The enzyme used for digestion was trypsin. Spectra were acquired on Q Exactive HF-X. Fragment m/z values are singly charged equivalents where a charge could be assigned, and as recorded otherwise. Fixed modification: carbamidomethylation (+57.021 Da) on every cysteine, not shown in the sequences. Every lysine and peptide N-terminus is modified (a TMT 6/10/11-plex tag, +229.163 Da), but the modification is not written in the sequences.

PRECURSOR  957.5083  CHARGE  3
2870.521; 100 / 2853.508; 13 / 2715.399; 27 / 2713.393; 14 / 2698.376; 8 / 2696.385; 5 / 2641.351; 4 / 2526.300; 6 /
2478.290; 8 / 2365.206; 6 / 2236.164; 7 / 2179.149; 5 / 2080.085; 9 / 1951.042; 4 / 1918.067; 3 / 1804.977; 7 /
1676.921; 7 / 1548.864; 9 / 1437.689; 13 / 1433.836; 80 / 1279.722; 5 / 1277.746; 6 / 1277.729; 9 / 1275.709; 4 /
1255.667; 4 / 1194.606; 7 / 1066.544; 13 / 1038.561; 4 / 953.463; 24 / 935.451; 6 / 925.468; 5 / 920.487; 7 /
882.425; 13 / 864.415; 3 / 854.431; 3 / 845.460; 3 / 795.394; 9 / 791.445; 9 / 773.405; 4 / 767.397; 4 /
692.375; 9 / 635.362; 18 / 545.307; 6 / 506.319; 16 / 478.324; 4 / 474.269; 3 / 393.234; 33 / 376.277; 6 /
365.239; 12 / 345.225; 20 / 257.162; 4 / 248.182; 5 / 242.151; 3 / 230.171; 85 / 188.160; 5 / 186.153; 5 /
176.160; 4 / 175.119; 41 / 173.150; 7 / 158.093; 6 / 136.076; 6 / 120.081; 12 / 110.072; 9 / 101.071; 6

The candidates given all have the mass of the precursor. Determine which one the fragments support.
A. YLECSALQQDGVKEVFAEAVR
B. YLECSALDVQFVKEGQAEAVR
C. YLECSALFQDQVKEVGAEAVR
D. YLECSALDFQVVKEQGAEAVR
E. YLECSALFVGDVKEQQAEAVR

Answer A: YLECSALQQDGVKEVFAEAVR. Matched b and y ions by option: 30 for A, 19 for B, 19 for C, 19 for D and 19 for E.

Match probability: 99%
Peak assignments:
y(1): 175.12
y(3): 345.23
y(4): 474.27
y(5): 545.31
y(6): 692.38
y(7): 791.45
y(8): 920.49
y(9): 1277.75
y(11): 1433.84
y(12): 1548.86
y(13): 1676.92
y(14): 1804.98
y(15): 1918.07
y(17)++: 1038.56
y(18): 2236.16
y(19): 2365.21
y(20): 2478.29
b(1): 393.23
b(2): 506.32
b(3): 635.36
b(4): 795.39
b(5): 882.43
b(6): 953.46
b(7): 1066.54
b(8): 1194.61
b(10): 1437.69
b(13): 1951.04
b(14): 2080.09
b(15): 2179.15
b(18): 2526.30
y(1)-NH3: 158.09
y(2)-NH3: 257.16
b(5)-H2O: 864.42
b(6)-H2O: 935.45
a(1): 365.24
a(2): 478.32
a(4): 767.40
a(5): 854.43
a(6): 925.47
precursor: 2870.52
LQ internal: 242.15
immonium Q: 101.07
immonium F: 120.08
immonium Y: 136.08
whole tag: 230.17